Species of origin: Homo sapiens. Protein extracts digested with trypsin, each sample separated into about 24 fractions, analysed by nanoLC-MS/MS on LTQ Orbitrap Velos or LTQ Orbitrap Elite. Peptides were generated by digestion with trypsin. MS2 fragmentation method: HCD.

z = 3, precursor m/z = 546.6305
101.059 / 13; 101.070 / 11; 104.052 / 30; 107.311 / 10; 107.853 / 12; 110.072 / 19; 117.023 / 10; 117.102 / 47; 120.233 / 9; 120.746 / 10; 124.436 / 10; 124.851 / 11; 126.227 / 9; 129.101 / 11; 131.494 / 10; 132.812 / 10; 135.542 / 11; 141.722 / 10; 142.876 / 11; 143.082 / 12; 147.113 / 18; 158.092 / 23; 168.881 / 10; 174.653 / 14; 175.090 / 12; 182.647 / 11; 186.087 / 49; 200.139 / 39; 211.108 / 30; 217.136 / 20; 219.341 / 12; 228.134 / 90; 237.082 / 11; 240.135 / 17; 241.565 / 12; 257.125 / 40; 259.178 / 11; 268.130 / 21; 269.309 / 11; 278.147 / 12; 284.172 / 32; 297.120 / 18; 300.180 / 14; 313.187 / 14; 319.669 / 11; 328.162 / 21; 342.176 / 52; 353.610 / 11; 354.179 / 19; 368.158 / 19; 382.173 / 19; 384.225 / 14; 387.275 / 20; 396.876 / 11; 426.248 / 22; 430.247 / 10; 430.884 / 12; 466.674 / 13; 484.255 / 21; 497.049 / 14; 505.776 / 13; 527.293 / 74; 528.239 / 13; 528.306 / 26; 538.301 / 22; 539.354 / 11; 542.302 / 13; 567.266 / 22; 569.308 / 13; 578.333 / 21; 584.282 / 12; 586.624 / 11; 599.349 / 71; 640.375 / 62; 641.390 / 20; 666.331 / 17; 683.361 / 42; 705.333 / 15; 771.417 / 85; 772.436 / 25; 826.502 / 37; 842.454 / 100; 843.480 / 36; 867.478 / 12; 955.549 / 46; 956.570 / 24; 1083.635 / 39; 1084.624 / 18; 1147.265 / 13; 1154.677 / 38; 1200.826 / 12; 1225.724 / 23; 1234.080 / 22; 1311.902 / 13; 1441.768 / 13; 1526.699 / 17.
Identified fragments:
147.113 y1
284.172 y2
426.248 y4
527.293 y5
640.375 y6
771.417 y7
842.454 y8
955.549 y9
542.302 y11++
228.134 b2
342.176 b3
484.255 b5
129.101 y1-H2O
569.308 y12-NH3++
211.108 b2-NH3
200.139 a2
257.125 int. NAA
313.187 int. AGAL
328.162 int. NAAA
101.070 immonium Q
104.052 immonium M
110.072 immonium H
Peptide: VQNAAAGALAMLTAAHK (confidence 99%)
PTMs: none; Calculated monoisotopic mass: 1636.8719 Da; Precursor mass error: -1.4 ppm; Explained intensity: 39%; Cleavages seen: 12 of 16; Source protein: Protein unc-45 homolog B (UNC45B, Q8IWX7); Protein positions: 820-836; Neutral mass: 1636.870 Da; Order taken from the database: V1-Q2, G7-A8